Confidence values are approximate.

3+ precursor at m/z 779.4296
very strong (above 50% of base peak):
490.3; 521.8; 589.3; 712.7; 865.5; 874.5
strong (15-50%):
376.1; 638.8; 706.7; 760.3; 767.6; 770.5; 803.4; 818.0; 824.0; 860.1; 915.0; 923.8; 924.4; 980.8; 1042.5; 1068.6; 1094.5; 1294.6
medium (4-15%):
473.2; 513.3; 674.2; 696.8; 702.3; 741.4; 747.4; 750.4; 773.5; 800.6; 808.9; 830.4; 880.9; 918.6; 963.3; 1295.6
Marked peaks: y1 (376.1), y2 (490.3), y3 (589.3), y4 (702.3), y5 (830.4), y7 (1042.5), y7^2 (521.8), y16^2 (963.3), y18^2 (1068.6), y18^3 (712.7), b11 (1094.5), b13 (1294.6), b14^2 (696.8), b16^2 (818.0), b17^2 (874.5), b18^2 (923.8), b19^2 (980.8), b13-H2O^2 (638.8), b16-H2O^2 (808.9), b17-H2O^2 (865.5), b18-H2O^2 (915.0), a8 (747.4), y2-NH3 or y6^2 (473.2), p-H2O^3 (773.5), b13 13C (1295.6)
Suggested sequence: TVPLAGHVGFDSLPDQLVNK[TMT6plex] - high
Modifications: a TMT 6/10/11-plex tag on K20
Molecular formula: C103[13C]4H171N26[15N]O31
Precursor mass error: -3.0 ppm
Bond coverage: 10 of 19
Organism: Homo sapiens
Neutral mass: 2335.267 Da

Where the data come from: The biological source of the sample is Homo sapiens. The peptides result from digestion with trypsin. The spectra come from Orbitrap Fusion, and fragmentation was by CID. Fragments were measured at unit resolution, so match them within 0.5 m/z.